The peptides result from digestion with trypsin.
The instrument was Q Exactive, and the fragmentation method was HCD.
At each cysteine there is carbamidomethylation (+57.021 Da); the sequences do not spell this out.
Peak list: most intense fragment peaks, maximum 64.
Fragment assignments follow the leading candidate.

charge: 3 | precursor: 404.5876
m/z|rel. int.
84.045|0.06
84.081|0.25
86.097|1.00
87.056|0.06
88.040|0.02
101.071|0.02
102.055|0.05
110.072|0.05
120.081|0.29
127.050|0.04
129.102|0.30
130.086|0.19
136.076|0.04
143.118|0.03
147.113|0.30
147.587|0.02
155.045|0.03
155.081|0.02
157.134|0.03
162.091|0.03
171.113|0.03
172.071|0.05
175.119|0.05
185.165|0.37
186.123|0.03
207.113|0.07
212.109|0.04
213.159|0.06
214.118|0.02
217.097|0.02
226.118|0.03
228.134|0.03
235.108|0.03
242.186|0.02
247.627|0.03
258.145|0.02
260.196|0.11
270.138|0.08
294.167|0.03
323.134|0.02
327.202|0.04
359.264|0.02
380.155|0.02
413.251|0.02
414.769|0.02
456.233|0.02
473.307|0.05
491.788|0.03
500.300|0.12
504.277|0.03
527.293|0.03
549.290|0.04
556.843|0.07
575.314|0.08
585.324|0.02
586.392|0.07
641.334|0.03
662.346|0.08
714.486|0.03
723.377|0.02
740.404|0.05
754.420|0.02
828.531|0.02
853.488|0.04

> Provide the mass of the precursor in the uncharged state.
1210.741 Da; that is (m/z − 1.00728) times 3.

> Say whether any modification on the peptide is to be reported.
No, there is none to report.

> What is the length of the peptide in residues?
Its length is 11 residues.

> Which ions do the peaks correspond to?
147.113 (y1 +K); 260.196 (y2 +I); 359.264 (y3 +V); 473.307 (y4 +N); 586.392 (y5 +I); 714.486 (y6 +K); 828.531 (y7 +N); 414.769 (y7²⁺); 500.300 (y9²⁺ +GN); 556.843 (y10²⁺ +L); 213.159 (b2 +VL); 853.488 (b8); 129.102 (y1-H2O); 130.086 (y1-NH3); 491.788 (y9-NH3²⁺); 185.165 (a2); 242.186 (a3); 143.118 (internal-LG-CO); 171.113 (internal-LG); 172.071 (internal-GN); 186.123 (internal-NV-CO); 214.118 (internal-NV); 228.134 (internal-IN); 327.202 (internal-INV); 84.081 (Imm-K-NH3); 86.097 (Imm-L/I); 87.056 (Imm-N)

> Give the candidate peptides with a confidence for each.
VLGNNKINVIK (99%)

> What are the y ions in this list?
y1, y2, y3, y4, y5, y6, y7, y9 and y10.

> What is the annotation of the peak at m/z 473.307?
The peak at m/z 473.307 belongs to y4, i.e. the last 4 residues (NVIK), charge 1+.